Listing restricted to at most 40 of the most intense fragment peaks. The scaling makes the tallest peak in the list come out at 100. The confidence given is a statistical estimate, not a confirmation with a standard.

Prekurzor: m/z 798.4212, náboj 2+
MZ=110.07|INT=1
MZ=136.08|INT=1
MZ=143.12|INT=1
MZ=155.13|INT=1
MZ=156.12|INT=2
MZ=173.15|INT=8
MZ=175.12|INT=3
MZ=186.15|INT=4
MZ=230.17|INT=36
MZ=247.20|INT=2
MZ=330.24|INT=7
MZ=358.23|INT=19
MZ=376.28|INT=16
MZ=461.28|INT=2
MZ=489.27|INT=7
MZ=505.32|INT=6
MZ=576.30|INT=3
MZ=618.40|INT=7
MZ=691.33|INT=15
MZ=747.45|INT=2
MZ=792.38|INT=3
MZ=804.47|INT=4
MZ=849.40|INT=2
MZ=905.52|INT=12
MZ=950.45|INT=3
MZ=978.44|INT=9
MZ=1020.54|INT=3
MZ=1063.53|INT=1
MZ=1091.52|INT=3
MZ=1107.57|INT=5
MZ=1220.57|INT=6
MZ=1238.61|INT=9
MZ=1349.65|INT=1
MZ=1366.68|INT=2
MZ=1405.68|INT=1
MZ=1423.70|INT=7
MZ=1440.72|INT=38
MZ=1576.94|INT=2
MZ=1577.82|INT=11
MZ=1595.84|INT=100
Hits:
- [+229.1629]-QMSDTGELEK[+229.1629] [high]
PTMs: a TMT 6/10/11-plex tag on the N-terminus and a TMT 6/10/11-plex tag on K10
Monoisotopic mass: 1594.8278 Da
Precursor mass error: +0.0 ppm
Bonds covered: 9 of 9
Protein: Aspartyl/glutamyl-tRNA(Asn/Gln) amidotransferase subunit B (gatB, Q0KFG1)
Precursor neutral mass: 1594.828 Da
Order taken from the database: none
Explained peaks:
376.28: y1
505.32: y2
618.40: y3
747.45: y4
804.47: y5
905.52: y6
1020.54: y7
1107.57: y8
1238.61: y9
358.23: b1
489.27: b2
576.30: b3
691.33: b4
792.38: b5
849.40: b6
978.44: b7
1091.52: b8
1220.57: b9
330.24: a1
461.28: a2
950.45: a7
1063.53: a8
1595.84: precursor
230.17: tag ion

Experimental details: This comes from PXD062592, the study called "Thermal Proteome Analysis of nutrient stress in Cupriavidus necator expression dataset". Source species: Cupriavidus necator H16. Protein digestion was performed with trypsin. Which instrument? Q Exactive. Fragment peaks have been charge-reduced to 1+ wherever their charge could be determined.